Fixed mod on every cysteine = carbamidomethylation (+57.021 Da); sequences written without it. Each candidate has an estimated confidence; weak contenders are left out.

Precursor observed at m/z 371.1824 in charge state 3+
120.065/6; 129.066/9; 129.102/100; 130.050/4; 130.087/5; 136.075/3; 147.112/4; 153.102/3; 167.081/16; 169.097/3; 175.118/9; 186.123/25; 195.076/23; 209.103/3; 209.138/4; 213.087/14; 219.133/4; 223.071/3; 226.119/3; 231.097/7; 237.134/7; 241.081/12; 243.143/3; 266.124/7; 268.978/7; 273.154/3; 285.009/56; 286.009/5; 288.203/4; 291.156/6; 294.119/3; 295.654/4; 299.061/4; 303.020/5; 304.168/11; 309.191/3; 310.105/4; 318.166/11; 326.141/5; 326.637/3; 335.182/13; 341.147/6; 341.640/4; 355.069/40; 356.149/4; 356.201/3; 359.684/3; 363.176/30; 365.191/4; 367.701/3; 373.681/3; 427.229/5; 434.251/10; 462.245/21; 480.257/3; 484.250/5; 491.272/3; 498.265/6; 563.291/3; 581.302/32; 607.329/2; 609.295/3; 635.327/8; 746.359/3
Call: EESGKPGAHVT (confidence 75%); or anything else (confidence 25%)
Measured neutral mass: 1110.525 Da
Matched peaks:
120.065/6 y1; 129.066/9 unknown; 129.102/100 unknown; 130.050/4 unknown; 130.087/5 unknown; 136.075/3 unknown; 147.112/4 unknown; 153.102/3 unknown; 167.081/16 unknown; 169.097/3 unknown; 175.118/9 unknown; 186.123/25 unknown; 195.076/23 unknown; 209.103/3 unknown; 209.138/4 unknown; 213.087/14 unknown; 219.133/4 y2; 223.071/3 unknown; 226.119/3 unknown; 231.097/7 a2; 237.134/7 unknown; 241.081/12 b2-H2O; 243.143/3 unknown; 266.124/7 b5++; 268.978/7 unknown; 273.154/3 unknown; 285.009/56 unknown; 286.009/5 unknown; 288.203/4 unknown; 291.156/6 y6++; 294.119/3 unknown; 295.654/4 unknown; 299.061/4 unknown; 303.020/5 unknown; 304.168/11 unknown; 309.191/3 unknown; 310.105/4 unknown; 318.166/11 unknown; 326.141/5 unknown; 326.637/3 unknown; 335.182/13 unknown; 341.147/6 unknown; 341.640/4 unknown; 355.069/40 unknown; 356.149/4 unknown; 356.201/3 unknown; 359.684/3 unknown; 363.176/30 unknown; 365.191/4 unknown; 367.701/3 unknown; 373.681/3 unknown; 427.229/5 y4; 434.251/10 unknown; 462.245/21 unknown; 480.257/3 unknown; 484.250/5 y5; 491.272/3 unknown; 498.265/6 unknown; 563.291/3 y6-H2O; 581.302/32 y6; 607.329/2 unknown; 609.295/3 unknown; 635.327/8 unknown; 746.359/3 unknown

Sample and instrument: Sample organism: Mus musculus. Sample conditions: material: male germ cells; time: round spermatids; fraction: fraction 1. The digest was prepared with trypsin. Acquisition: HCD on Q Exactive HF.